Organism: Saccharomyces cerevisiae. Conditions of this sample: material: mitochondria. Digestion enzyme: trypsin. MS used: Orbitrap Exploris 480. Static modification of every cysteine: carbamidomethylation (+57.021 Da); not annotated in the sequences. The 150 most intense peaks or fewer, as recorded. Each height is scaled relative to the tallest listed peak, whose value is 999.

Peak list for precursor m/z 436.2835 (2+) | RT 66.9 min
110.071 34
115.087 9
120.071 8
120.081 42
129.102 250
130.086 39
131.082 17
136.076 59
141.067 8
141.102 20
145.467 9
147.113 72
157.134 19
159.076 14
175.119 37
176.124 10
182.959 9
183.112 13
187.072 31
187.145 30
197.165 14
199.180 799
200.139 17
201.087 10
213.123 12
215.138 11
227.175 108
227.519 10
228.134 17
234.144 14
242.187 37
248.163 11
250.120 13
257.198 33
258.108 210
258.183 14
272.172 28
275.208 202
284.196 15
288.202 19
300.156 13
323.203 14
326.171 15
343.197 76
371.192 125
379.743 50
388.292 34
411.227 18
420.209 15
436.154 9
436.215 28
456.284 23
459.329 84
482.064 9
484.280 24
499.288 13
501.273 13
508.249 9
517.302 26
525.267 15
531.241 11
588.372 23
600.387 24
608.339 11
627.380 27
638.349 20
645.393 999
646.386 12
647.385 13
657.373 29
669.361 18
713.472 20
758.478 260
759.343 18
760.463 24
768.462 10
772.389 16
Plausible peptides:
1. LIGEAIKK, probability 0.99
PTMs: none
Share of listed intensity explained: 78%
Bonds covered: 7 of 7
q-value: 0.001
Measured neutral mass: 870.552 Da
Residues whose order the peaks leave open: none
Peaks accounted for: y1 = 147.113, y2 = 275.208, y3 = 388.292, y4 = 459.329, y5 = 588.372, y6 = 645.393, y6^2+ = 323.203, y7 = 758.478, y7^2+ = 379.743, b2 = 227.175, b3 = 284.196, b5 = 484.280, y1-18 = 129.102, y1-17 = 130.086, y2-18 = 257.198, y2-17 = 258.183, y6-18 = 627.380, a2 = 199.180, a5 = 456.284, GE-28 internal = 159.076, GE internal = 187.072, EA internal = 201.087, IK internal = 242.187, GEA internal = 258.108, IGE internal = 300.156, IGEA internal = 371.192